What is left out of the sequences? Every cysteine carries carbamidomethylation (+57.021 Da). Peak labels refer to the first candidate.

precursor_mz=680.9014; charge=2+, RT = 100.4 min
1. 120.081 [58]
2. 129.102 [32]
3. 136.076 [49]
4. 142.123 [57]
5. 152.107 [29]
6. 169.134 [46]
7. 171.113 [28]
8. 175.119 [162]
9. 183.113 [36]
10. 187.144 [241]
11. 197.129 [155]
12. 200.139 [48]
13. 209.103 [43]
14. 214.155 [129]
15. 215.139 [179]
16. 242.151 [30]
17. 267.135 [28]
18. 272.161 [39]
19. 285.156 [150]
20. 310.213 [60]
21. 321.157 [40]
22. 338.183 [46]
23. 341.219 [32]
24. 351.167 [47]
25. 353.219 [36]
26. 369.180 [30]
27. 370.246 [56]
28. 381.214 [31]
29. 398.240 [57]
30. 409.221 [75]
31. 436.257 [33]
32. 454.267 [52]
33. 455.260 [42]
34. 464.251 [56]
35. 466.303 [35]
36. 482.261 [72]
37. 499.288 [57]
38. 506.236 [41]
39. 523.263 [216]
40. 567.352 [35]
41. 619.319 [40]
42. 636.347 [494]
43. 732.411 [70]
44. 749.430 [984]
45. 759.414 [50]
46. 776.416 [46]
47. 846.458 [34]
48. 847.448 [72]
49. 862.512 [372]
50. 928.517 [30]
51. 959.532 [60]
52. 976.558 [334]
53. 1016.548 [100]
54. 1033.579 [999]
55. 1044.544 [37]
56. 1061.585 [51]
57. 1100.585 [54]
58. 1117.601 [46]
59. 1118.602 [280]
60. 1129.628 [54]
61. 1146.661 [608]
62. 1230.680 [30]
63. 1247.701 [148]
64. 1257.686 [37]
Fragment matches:
y1: 175.119
y2: 338.183
y3: 409.221
y4: 523.263
y5: 636.347
y6: 749.430
y7: 862.512
y8: 976.558
y9: 1033.579
y10: 1146.661
y11: 1247.701
b2: 215.139
b5: 499.288
y2-NH3: 321.157
y4-NH3: 506.236
y5-NH3: 619.319
y6-NH3: 732.411
y8-NH3: 959.532
y9-NH3: 1016.548
y10-NH3: 1129.628
y11-NH3: 1230.680
b2-H2O: 197.129
b3-H2O: 310.213
b5-NH3: 482.261
a2: 187.144
int. LG: 171.113
int. TLG: 272.161
int. LGN: 285.156
int. NIL: 341.219
int. LGNI: 398.240
imm Y: 136.076
Ranking: {"LTLGNILLNAYR": "very high"}
Observed mass: 1359.788 Da | Residues whose order the peaks leave open: none

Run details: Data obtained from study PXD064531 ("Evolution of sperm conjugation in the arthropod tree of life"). Conditions of this sample: organism: Cuerna striata; material: spermatostyles (pooled from several males); extract: SDS-PAGE gel slice, in-gel tryptic digest; fraction: gel slice 2. Cleaved with trypsin. Source instrument: Orbitrap Fusion Lumos.